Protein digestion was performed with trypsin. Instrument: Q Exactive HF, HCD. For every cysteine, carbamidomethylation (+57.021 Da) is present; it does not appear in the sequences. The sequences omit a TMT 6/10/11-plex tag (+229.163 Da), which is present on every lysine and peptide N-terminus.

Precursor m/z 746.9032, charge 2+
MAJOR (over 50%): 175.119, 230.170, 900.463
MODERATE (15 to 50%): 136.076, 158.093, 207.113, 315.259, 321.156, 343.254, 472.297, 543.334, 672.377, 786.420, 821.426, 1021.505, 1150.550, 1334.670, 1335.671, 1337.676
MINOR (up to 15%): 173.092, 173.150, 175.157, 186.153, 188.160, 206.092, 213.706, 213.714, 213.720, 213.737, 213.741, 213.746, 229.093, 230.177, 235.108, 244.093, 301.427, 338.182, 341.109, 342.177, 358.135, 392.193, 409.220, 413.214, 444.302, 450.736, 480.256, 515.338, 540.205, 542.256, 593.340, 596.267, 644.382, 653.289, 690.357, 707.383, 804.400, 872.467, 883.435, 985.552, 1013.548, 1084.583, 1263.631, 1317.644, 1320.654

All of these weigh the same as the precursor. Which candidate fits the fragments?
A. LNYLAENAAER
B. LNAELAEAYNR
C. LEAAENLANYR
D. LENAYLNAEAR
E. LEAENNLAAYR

LEAENNLAAYR, listed as E.

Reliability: 99%
Fragment assignments: 175.119: y1 +R; 338.182: y2 +Y; 409.220: y3 +A; 480.256: y4 +A; 593.340: y5 +L; 707.383: y6 +N; 821.426: y7 +N; 1021.505: y9 +AE; 1150.550: y10 +E; 343.254: b1 +L; 472.297: b2 +E; 543.334: b3 +A; 672.377: b4 +E; 786.420: b5 +N; 900.463: b6 +N; 1013.548: b7 +L; 1084.583: b8 +A; 158.093: y1-NH3; 321.156: y2-NH3; 392.193: y3-NH3; 690.357: y6-NH3; 804.400: y7-NH3; 883.435: b6-NH3; 315.259: a1; 444.302: a2; 515.338: a3; 644.382: a4; 872.467: a6; 985.552: a7; 207.113: AY-CO internal; 229.093: NN internal; 235.108: AY internal; 244.093: EN internal; 342.177: NNL internal; 358.135: ENN internal; 413.214: NNLA internal; 136.076: Imm-Y; 230.170: cleaved tag